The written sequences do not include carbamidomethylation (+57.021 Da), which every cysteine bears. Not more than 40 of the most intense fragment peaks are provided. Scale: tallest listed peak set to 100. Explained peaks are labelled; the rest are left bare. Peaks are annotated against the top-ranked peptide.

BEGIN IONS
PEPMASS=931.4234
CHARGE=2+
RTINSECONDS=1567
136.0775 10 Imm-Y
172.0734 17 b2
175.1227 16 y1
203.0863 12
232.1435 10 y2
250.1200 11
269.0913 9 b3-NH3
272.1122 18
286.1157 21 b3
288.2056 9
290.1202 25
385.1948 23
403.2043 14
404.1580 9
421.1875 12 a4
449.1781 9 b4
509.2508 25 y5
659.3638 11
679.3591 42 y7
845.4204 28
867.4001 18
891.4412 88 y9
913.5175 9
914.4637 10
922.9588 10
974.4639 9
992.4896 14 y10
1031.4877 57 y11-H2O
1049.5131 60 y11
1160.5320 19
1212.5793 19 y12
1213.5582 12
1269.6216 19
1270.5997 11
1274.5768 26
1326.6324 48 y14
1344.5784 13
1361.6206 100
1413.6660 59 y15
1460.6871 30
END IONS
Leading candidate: GNNYSGGYGTPDGLGGYGR, 99%
PTMs: none; Formula: C79H112N24O29; Matched intensity: 54%; Cleavages seen: 12 of 18; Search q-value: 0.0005; Protein: Heterogeneous nuclear ribonucleoprotein H3 (HNRNPH3, P31942); Termini: one end was not made by the enzyme

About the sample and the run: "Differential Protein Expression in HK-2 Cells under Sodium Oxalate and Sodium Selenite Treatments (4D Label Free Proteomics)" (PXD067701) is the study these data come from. Sample origin: Homo sapiens. Proteins were proteolysed with trypsin. MS/MS on Q Exactive, fragmentation by HCD.